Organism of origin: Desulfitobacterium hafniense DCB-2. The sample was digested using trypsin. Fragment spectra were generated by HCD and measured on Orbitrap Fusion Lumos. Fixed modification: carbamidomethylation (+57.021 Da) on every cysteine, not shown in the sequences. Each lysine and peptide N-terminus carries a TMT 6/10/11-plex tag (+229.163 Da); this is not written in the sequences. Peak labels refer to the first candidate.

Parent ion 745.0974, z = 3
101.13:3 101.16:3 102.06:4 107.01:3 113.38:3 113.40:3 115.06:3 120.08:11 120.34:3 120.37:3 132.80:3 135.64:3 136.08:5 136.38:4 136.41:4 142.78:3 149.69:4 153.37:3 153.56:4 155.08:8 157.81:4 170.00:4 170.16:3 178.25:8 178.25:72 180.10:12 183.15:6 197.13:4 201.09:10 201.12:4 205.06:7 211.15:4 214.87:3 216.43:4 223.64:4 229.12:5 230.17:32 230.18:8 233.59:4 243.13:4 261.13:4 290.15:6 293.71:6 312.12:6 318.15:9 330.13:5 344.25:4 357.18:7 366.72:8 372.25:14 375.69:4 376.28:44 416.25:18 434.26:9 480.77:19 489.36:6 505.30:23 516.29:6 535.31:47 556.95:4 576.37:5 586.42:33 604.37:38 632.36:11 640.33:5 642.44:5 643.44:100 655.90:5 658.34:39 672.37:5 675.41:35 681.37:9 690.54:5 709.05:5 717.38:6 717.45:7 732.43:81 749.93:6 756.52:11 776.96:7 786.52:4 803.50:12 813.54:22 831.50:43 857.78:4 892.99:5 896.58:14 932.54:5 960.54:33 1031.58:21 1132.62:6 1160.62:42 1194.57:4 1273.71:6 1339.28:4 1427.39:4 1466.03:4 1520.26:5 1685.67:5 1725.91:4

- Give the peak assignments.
  y1 (376.28), y2 (489.36), y3 (586.42), y3++ (293.71), y4 (643.44), y5 (756.52), y6 (813.54), b2 (434.26), b3 (505.30), b4 (604.37), b5 (675.41), b6 (732.43), b7 (831.50), b8 (960.54), b9 (1031.58), b10 (1160.62), b11 (1273.71), y7-CH4SO (896.58), b2-H2O (416.25), a4 (576.37), a7 (803.50), a8 (932.54), a10 (1132.62), internal-GP (155.08), internal-PI-CO (183.15), internal-EA (201.09), internal-VE-CO (201.12), internal-M[Oxidation]G (205.06), internal-PI (211.15), internal-VE (229.12), internal-EL (243.13), internal-LM[Oxidation] (261.13), internal-EAE-H2O (312.12), internal-LM[Oxidation]G (318.15), internal-EAE (330.13), internal-AGVE (357.18), imm. E (102.06), imm. F (120.08), tag ion (230.17)

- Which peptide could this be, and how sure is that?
  GFAVAGVEAELM[Oxidation]GIGPIK
Est. probability: 99%
Close rivals: nothing close

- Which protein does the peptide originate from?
  Acetyl-CoA acetyltransferase (Dhaf_4531, B8FWN4), residues 269 to 286.